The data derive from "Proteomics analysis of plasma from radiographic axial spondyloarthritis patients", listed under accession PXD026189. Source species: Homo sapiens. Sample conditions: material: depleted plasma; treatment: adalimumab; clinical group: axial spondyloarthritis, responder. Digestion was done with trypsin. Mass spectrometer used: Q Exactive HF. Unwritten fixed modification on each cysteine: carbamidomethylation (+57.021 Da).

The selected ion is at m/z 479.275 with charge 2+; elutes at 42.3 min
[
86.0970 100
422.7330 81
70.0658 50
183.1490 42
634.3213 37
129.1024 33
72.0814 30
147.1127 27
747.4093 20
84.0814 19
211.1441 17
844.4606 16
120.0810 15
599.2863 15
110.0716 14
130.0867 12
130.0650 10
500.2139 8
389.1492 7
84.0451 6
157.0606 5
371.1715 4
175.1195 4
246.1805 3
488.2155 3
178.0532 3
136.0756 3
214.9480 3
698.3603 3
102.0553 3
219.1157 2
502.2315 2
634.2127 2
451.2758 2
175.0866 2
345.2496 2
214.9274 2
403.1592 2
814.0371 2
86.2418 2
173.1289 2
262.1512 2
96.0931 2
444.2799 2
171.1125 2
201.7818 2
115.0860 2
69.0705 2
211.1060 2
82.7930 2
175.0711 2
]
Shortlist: {"IPICEVVK": 0.99}
Theoretical neutral mass: 956.5365 Da
Cleavages seen: 6 of 7
Protein: Complement factor H (CFH, P08603)
Position in protein: 138-145
Taxon: Homo sapiens
Neutral mass: 956.535 Da
Cleavage: one end was not made by the enzyme
Residues whose order the peaks leave open: C4-E5
Explained peaks:
- 86.0970: imm. L/I
- 422.7330: y7^2
- 70.0658: imm. P
- 183.1490: a2
- 634.3213: y5
- 129.1024: y1-H2O
- 72.0814: imm. V
- 147.1127: y1
- 747.4093: y6
- 84.0814: imm. K-NH3
- 211.1441: b2
- 844.4606: y7
- 599.2863: internal PICEV
- 130.0867: y1-NH3
- 500.2139: internal PICE
- 389.1492: internal CEV
- 84.0451: imm. E-H2O
- 371.1715: internal PIC
- 246.1805: y2
- 488.2155: internal CEVV
- 102.0553: imm. E
- 502.2315: internal ICEV
- 345.2496: y3